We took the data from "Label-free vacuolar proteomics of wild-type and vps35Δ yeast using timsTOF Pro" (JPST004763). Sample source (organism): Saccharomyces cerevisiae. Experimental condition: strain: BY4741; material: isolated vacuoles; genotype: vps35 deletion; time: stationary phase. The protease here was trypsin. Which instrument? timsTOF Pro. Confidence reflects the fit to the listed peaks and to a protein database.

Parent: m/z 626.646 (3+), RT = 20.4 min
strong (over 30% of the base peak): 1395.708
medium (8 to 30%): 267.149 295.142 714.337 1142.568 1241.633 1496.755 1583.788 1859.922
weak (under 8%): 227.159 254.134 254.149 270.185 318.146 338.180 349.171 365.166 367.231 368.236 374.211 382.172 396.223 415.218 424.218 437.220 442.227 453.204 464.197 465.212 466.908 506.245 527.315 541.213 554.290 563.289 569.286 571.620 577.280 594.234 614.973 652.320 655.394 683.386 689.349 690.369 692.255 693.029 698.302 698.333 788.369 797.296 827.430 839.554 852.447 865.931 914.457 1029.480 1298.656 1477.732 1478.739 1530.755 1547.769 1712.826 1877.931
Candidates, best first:
  FFSTPGVIDSLHLDSDK	firm
Chemical formula: C85H128N20O28; Matched intensity: 76%; Backbone bonds with an ion: 14 of 16; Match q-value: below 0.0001; Source protein: Pheromone-processing carboxypeptidase KEX1 (KEX1, P09620); Residues: 344-360; Organism: Saccharomyces cerevisiae; Precursor neutral mass: 1876.916 Da; Order taken from the database: S15-K17
Peak identities: 349.171 y3, 464.197 y4, 577.280 y5, 714.337 y6, 827.430 y7, 914.457 y8, 1029.480 y9, 1142.568 y10, 1241.633 y11, 1298.656 y12, 1395.708 y13, 1496.755 y14, 1583.788 y15, 865.931 y16^2+, 295.142 b2, 382.172 b3, 689.349 y13-H2O^2+, 1478.739 y14-H2O, 465.212 b4-H2O, 267.149 a2, 1877.931 p, 254.149 internal PGV, 338.180 internal SLH, 367.231 internal PGVI, 415.218 internal VIDS